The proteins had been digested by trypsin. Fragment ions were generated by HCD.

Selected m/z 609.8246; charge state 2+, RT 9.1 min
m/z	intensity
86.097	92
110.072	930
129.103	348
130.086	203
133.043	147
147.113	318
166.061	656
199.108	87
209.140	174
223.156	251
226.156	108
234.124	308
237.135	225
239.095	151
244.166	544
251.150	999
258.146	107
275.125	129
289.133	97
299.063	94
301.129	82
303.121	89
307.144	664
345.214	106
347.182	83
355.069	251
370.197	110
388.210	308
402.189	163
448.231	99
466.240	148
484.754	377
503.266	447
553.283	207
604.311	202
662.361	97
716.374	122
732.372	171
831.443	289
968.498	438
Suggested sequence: IHHVQTPVC[Carbamidomethyl]K
Probability: 99%
Elemental formula: C53H87N17O14S
Intensity explained: 71%
Cleavages seen: 8 of 9
Order not fixed by the main ion series: P7-V8
Annotated peaks:
251.15 b2
110.07 imm(H)
307.14 y2
503.27 y4
968.50 y8
484.75 y8(2+)
129.10 y1-H2O
147.11 y1
388.21 b3
831.44 y7
223.16 a2
237.14 internal-HV
553.28 y9(2+)
130.09 y1-NH3
604.31 y5
209.14 internal-HV-CO
732.37 y6
466.24 internal-HVQT
133.04 imm(C(cam))
275.13 internal-HH
370.20 b3-H2O
289.13 y2-H2O
86.10 imm(L/I)
199.11 internal-TP